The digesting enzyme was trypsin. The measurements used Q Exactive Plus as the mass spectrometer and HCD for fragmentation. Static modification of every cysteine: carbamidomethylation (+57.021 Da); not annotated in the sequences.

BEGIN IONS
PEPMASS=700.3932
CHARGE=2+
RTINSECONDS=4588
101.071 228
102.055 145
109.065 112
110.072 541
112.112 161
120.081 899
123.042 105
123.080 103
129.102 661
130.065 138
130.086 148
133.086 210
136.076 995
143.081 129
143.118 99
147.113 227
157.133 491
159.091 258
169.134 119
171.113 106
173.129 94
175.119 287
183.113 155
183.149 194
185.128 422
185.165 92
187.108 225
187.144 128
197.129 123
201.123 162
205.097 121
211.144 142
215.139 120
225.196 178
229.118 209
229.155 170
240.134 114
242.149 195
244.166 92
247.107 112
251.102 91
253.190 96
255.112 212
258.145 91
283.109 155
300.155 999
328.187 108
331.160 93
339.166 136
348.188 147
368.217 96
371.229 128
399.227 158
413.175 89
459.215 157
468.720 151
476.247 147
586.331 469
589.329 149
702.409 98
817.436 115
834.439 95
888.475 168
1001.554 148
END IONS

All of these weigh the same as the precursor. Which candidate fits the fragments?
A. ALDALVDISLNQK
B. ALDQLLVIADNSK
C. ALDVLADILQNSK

Choose C, ALDVLADILQNSK.

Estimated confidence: 99%
Peak labels:
ion	m/z
imm(Q)	101.071
y1-H2O	129.102
y1-NH3	130.086
y1	147.113
a2	157.133
b2	185.128
b3	300.155
int(LDV)	328.187
y3-NH3	331.160
y3	348.188
a4	371.229
b4	399.227
y4-NH3	459.215
y4	476.247
y5	589.329
y6	702.409
y7	817.436
y8	888.475
y9	1001.554